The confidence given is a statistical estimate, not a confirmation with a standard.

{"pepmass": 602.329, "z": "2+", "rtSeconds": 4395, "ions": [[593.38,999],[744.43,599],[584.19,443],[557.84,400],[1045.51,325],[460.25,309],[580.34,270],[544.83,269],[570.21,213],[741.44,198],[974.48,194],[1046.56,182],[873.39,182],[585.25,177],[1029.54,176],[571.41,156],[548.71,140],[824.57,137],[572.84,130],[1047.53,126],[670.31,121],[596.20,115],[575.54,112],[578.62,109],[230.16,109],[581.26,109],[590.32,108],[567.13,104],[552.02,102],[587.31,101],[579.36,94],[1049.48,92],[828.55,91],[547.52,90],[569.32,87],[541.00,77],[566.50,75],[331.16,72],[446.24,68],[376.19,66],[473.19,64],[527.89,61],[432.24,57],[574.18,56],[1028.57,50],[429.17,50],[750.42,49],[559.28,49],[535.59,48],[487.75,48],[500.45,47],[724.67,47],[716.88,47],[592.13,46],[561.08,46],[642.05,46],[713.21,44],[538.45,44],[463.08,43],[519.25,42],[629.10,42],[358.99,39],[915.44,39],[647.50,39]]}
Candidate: (tmt)-TEPLASSNR (99%)
Mods: a TMT 6/10/11-plex tag on the N-terminus
Share of listed intensity explained: 34%
Bonds covered: 7 of 8
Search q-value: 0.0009
Species: Rattus norvegicus
Neutral mass: 1202.643 Da
Residues whose order the peaks leave open: P3-L4
Labelled peaks: 331.16 (b1) | 376.19 (y3) | 432.24 (a2) | 446.24 (y4-NH3) | 460.25 (b2) | 593.38 (prec-H2O²⁺) | 670.31 (b4) | 741.44 (b5) | 744.43 (y7) | 828.55 (b6) | 873.39 (y8) | 915.44 (b7) | 1029.54 (b8)

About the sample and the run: The sample originates from Rattus norvegicus. Experimental condition: strain: Han Wistar (RjHan:WI); time: 12 weeks on diet; diet: CDAA and CSAA animals mixed in one TMT plex. Proteolytic enzyme: trypsin. Mass spectrometer: Orbitrap Fusion Lumos. Fragmentation method: CID. Fragment m/z values are accurate only to about 0.5.